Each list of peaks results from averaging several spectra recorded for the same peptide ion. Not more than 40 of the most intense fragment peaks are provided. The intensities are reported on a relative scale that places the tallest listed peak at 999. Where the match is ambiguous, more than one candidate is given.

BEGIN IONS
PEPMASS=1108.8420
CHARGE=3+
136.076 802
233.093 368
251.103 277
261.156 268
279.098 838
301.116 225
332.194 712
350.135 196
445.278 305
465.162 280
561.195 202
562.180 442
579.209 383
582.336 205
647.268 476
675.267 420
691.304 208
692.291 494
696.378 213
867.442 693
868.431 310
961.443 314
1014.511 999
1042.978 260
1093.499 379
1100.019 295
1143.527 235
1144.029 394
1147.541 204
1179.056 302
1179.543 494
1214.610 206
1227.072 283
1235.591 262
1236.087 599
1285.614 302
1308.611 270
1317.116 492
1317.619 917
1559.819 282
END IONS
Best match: YDAN[Deamidated]NIYLATTYSETQNM[Oxidation]TVFGNNHIANK [leaning]; alternatively YDANNIYLATTYSETQN[Deamidated]M[Oxidation]TVFGNNHIANK [doubtful]; alternatively YDANN[Deamidated]IYLATTYSETQNM[Oxidation]TVFGNNHIANK [doubtful]
Too few site-determining ions to place the modification firmly.
Annotated peaks, taking the likeliest candidate:
y9: 1014.511
y23^2 isotope: 1317.619
b2: 279.098
Imm-Y: 136.076
y3: 332.194
y8: 867.442
y22^2 isotope: 1236.087
b6: 692.291
y21^2 isotope: 1179.543
y23^2: 1317.116
b5-NH3: 562.180
b6-NH3: 675.267
y20^2 isotope: 1144.029
b5: 579.209
y8 isotope: 868.431
y4: 445.278
y21^2: 1179.056
y22-NH3^2: 1227.072
b4: 465.162
a2: 251.103
y23-NH3^2: 1308.611
y2: 261.156
y22^2: 1235.591
y20^2: 1143.527
internal-AN[Deamidated]N: 301.116
y6: 696.378
y5: 582.336
b5-H2O: 561.195
b3: 350.135

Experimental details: The sample was sourced from Escherichia coli. Method used for fragmentation: HCD.